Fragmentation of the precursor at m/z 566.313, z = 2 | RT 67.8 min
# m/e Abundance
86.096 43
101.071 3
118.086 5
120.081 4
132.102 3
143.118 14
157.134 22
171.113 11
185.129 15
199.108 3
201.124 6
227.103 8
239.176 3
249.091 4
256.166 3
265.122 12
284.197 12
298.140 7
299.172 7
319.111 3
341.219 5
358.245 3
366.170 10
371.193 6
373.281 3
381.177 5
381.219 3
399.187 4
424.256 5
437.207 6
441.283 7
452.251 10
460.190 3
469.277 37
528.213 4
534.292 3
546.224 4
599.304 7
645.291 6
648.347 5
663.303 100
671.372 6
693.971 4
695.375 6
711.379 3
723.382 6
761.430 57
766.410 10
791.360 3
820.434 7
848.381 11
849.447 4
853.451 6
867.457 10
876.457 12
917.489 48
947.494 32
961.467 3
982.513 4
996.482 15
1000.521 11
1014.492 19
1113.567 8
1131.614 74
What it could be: {"ALADPARASFL": "99%"}
Modifications: none
Intensity explained: 38%
Bond coverage: 5 of 10
Source protein: Xaa-Pro dipeptidase (PEPD, P12955)
Residues: 425-435
Organism: Homo sapiens
Assigned peaks:
m/z 86.10: Imm-L/I
m/z 120.08: Imm-F
m/z 132.10: y1
m/z 157.13: a2
m/z 185.13: b2
m/z 256.17: b3
m/z 371.19: b4
m/z 381.22: y7²⁺
m/z 761.43: y7
m/z 853.45: b9
m/z 876.46: y8
m/z 947.49: y9
m/z 982.51: b10-H2O
m/z 1000.52: b10
m/z 1131.61: parent
Probable second peptide in the scan: GLLGQPEATM(+15.99)V, 2+, precursor 566.29. Ions: y1 118.09, b2 171.11, y2 265.12, b3 284.20, b4 341.22, y3 366.17, y4 437.21, b5 469.28, y6 663.30, b7 695.38, b8 766.41, y7 791.36, y8 848.38, b9 867.46, y9 961.47, b10 1014.49

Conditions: Sample organism: Homo sapiens. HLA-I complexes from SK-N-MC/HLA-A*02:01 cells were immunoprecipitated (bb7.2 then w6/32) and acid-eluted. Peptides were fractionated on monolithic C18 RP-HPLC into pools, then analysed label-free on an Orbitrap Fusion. Conditions of this sample: run type: fraction series; strain: SK-N-MC expressing HLA-A*02:01; material: cells; health: Ewing sarcoma; treatment: untreated; extract: HLA class I peptides (bb7.2 immunoprecipitation); fraction: 3. Enzyme: none (no digestion step). The measurements were made on Orbitrap Fusion.